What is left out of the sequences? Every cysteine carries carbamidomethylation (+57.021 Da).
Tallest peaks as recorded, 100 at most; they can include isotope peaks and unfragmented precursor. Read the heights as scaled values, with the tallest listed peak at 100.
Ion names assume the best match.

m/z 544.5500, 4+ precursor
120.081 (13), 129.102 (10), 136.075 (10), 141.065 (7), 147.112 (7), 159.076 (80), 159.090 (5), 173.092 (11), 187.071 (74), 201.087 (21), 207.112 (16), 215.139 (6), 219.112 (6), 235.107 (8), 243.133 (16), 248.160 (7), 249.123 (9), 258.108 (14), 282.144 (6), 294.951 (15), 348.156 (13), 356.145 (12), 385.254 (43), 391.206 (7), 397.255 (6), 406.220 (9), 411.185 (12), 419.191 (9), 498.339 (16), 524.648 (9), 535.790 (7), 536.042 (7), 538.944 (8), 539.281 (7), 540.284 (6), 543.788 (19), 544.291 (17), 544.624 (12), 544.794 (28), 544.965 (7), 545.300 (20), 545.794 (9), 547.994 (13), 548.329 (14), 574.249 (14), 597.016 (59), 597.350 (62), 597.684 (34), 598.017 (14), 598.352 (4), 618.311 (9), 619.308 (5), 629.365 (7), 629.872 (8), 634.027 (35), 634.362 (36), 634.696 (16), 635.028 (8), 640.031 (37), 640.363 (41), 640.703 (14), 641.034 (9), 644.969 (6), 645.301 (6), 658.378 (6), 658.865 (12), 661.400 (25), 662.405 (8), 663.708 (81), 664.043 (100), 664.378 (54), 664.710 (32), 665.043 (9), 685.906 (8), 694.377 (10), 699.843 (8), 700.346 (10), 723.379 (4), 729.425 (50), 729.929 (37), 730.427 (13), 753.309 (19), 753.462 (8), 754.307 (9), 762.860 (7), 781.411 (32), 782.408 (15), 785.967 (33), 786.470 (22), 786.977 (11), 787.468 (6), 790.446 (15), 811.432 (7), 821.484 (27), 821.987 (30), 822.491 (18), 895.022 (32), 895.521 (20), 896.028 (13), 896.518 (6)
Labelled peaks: 147.112 (y1) | 397.255 (y3) | 753.462 (y6) | 629.365 (y10 2+) | 685.906 (y11 2+) | 729.425 (y12 2+) | 785.967 (y13 2+) | 821.484 (y14 2+) | 547.994 (y14 3+) | 895.022 (y15 2+) | 597.016 (y15 3+) | 640.031 (y16 3+) | 663.708 (y17 3+) | 187.071 (b2) | 258.108 (b3) | 129.102 (y1-H2O) | 159.076 (a2) | 173.092 (int. AE-CO) | 201.087 (int. AE) | 219.112 (int. FA) | 348.156 (int. AEF) | 419.191 (int. AAEF) | 120.081 (imm F) | 136.075 (imm Y) | 548.329 (y14 3+ M+1) | 597.350 (y15 3+ M+1) | 597.684 (y15 3+ M+2) | 598.017 (y15 3+ M+3) | 629.872 (y10 2+ M+1) | 640.363 (y16 3+ M+1) | 640.703 (y16 3+ M+2) | 641.034 (y16 3+ M+3) | 664.043 (y17 3+ M+1) | 664.378 (y17 3+ M+2) | 664.710 (y17 3+ M+3) | 729.929 (y12 2+ M+1) | 730.427 (y12 2+ M+2) | 786.470 (y13 2+ M+1) | 786.977 (y13 2+ M+2) | 821.987 (y14 2+ M+1) | 822.491 (y14 2+ M+2) | 895.521 (y15 2+ M+1) | 896.028 (y15 2+ M+2)
Sequence: DAAEFAISIKYNVEVKHIK
Probability correct: 99%
Modified residues: none; Elemental formula: C100H159N25O29; Precursor mass error: -1.2 ppm; Measured neutral mass: 2174.171 Da

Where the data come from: The sample comes from Homo sapiens. Protease: trypsin. Ion dissociation was performed by HCD.